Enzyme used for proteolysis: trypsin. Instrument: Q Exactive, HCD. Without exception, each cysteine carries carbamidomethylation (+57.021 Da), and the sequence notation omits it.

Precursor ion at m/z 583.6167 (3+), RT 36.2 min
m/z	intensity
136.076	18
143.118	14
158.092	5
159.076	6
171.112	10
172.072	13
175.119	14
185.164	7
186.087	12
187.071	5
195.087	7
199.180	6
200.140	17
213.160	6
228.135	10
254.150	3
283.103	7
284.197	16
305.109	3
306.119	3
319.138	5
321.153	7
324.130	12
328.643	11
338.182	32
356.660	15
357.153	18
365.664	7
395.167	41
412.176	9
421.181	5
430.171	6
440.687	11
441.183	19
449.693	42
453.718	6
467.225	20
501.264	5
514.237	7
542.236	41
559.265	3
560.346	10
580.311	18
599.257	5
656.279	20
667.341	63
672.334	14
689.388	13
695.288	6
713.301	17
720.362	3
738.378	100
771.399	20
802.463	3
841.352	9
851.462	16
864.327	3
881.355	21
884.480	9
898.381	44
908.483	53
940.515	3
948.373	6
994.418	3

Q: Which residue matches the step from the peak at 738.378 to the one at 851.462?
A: They sit 113.084 apart, and that matches leucine or isoleucine (L/I) (residue mass 113.084).

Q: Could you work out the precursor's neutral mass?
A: 1747.828 Da, calculated as (m/z − 1.00728) × 3.

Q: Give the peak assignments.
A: 175.12 -> y1, 338.18 -> y2, 467.23 -> y3, 580.31 -> y4, 667.34 -> y5, 738.38 -> y6, 851.46 -> y7, 908.48 -> y8, 195.09 -> b2, 324.13 -> b3, 395.17 -> b4, 542.24 -> b5, 656.28 -> b6, 328.64 -> b6++, 713.30 -> b7, 357.15 -> b7++, 841.35 -> b8, 421.18 -> b8++, 898.38 -> b9, 449.69 -> b9++, 158.09 -> y1-NH3, 321.15 -> y2-NH3, 720.36 -> y6-H2O, 306.12 -> b3-H2O, 695.29 -> b7-H2O, 412.18 -> b8-H2O++, 881.36 -> b9-NH3, 440.69 -> b9-H2O++, 441.18 -> b9-NH3++, 159.08 -> AS internal, 172.07 -> NG internal, 186.09 -> GQ internal, 187.07 -> GE internal, 319.14 -> FNG internal, 136.08 -> immonium Y

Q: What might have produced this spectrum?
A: HGEAFNGQGLASLEYR - 99%
Likely also present: GILLVGNPEQK, charge 2, m/z 584.34; its peaks: 171.11 -> b2, 284.20 -> b3, 501.26 -> y4, 672.33 -> y6, 771.40 -> y7, 884.48 -> y8